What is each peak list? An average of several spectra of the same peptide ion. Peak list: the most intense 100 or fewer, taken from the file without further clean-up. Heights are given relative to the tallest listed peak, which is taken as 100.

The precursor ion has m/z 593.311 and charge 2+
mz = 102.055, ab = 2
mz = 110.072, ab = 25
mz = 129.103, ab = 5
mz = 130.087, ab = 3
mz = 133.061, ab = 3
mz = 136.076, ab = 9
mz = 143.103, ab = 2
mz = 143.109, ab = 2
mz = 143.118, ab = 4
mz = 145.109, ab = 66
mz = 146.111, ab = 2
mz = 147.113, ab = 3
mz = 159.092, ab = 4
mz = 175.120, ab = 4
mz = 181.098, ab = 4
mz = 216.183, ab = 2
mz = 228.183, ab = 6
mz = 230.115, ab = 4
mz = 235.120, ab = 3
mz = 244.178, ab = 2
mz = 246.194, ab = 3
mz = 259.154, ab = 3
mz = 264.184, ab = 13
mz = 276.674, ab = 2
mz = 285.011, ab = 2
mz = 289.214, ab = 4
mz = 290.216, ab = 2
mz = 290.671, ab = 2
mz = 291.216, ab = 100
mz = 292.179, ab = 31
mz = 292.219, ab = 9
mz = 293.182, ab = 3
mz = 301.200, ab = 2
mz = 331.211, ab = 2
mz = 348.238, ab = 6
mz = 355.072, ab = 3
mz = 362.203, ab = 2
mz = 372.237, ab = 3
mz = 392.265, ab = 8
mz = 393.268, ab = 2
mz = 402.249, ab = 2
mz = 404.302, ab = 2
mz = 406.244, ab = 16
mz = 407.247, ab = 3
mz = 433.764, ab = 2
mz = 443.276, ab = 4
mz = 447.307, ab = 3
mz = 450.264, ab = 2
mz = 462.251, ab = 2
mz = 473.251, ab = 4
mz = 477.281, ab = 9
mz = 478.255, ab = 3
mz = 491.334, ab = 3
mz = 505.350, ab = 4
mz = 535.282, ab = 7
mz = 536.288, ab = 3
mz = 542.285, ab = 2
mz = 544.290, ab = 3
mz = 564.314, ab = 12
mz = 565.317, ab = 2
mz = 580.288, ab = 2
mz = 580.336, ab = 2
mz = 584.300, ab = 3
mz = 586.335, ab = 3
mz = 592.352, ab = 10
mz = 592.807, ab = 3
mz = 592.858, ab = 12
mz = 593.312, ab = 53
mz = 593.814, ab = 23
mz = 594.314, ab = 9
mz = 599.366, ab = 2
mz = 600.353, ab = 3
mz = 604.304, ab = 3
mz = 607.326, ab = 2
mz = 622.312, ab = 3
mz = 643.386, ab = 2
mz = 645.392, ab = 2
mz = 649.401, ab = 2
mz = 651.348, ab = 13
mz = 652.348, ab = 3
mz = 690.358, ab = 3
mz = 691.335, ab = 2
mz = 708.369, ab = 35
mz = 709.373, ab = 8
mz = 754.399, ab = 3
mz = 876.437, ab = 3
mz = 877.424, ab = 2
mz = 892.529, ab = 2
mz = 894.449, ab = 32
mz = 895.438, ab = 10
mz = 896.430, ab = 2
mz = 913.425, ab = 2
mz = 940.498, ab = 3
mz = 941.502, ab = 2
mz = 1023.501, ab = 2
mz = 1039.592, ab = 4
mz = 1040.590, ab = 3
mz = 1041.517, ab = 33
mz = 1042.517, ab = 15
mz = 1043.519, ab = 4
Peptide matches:
1. [+144.1021]-FWGSSADK[+144.1021] [very high, 99%]
Mods: an iTRAQ 4-plex tag on the N-terminus and an iTRAQ 4-plex tag on K8
Elemental formula: C49[13C]6H80N12[15N]2O15
Monoisotopic mass: 1184.6070 Da
Matched intensity: 63%
Cleavages seen: 7 of 7
Residues the ladder does not order: none
Ion assignments: y1 291.216; y2 406.244; y3 477.281; y4 564.314; y5 651.348; y6 708.369; y7 894.449; b1 292.179; b2 478.255; b3 535.282; b4 622.312; y6-H2O 690.358; y7-H2O 876.437; b4-H2O 604.304; b5-H2O 691.335; a1 264.184; a2 450.264; a4 594.314; parent(2+) 593.312; immonium W 159.092; cleaved tag 145.109; cleaved tag iso1 146.111; y1 iso1 292.219; b1 iso1 293.182; y2 iso1 407.247; b3 iso1 536.288; y4 iso1 565.317; parent(2+) iso1 593.814; y5 iso1 652.348; y6 iso1 709.373; y7 iso1 895.438; y7 iso2 896.430

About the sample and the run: Material from Plasmodium falciparum was analysed. Precursors were fragmented using HCD.